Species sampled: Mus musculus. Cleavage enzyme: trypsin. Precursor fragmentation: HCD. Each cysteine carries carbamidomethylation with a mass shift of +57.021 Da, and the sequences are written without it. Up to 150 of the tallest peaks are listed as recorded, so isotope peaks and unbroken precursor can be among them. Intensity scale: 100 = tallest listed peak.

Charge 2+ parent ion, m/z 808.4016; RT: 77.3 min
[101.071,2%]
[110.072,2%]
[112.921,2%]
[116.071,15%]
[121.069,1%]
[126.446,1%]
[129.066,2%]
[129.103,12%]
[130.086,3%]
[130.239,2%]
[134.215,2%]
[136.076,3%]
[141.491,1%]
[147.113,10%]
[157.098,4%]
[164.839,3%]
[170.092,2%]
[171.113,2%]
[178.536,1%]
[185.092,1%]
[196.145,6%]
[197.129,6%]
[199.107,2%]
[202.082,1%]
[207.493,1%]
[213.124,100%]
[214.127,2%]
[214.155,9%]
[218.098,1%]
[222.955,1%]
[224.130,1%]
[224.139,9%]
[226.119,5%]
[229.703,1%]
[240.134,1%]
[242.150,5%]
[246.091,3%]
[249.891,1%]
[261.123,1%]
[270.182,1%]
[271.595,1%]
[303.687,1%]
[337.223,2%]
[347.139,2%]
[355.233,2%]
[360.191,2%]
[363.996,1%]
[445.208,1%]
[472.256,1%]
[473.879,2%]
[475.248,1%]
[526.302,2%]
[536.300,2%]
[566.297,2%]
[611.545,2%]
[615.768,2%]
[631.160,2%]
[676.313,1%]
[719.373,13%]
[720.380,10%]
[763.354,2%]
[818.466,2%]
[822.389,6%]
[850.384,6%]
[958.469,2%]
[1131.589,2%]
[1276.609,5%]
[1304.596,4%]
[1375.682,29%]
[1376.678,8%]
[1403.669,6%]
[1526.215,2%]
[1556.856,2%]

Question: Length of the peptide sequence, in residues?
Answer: Residues: 14.

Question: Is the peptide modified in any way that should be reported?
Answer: No, nothing to report.

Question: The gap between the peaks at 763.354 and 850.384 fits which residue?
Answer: Gap 87.030: serine (S), residue mass 87.032.

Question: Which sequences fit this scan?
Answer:
1) NMTPYRSPPPYVPP (very high, 99%)

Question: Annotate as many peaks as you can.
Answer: 116.07 (y1); 136.08 (imm Y); 157.10 (internal SP-28); 171.11 (internal TP-28); 185.09 (internal SP); 197.13 (internal VP); 199.11 (internal TP); 213.12 (y2); 214.13 (y2 13C); 218.10 (a2); 246.09 (b2); 261.12 (internal PY); 347.14 (b3); 360.19 (internal PYV); 475.25 (y4); 763.35 (b6); 822.39 (a7); 850.38 (b7); 1276.61 (a11); 1304.60 (b11); 1375.68 (a12); 1376.68 (a12 13C); 1403.67 (b12)

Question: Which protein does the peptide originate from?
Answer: Dystroglycan 1 (Dag1, Q62165), residues 880 to 893.